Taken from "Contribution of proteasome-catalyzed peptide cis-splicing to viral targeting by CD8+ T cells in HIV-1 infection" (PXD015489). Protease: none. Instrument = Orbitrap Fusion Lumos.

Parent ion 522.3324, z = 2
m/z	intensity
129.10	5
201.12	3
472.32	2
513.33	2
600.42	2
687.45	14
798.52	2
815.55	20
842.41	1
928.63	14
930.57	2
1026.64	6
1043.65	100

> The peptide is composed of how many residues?
It contains 9 residues.

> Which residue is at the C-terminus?
The residue is leucine or isoleucine (L/I).

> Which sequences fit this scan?
  DIKSKIRAL | 99%

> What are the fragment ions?
472.32 -> y4 | 600.42 -> y5 | 687.45 -> y6 | 815.55 -> y7 | 928.63 -> y8 | 798.52 -> y7-NH3 | 201.12 -> a2 | 513.33 -> precursor-H2O 2+ | 1043.65 -> precursor

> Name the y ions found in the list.
y4, y5, y6, y7 and y8.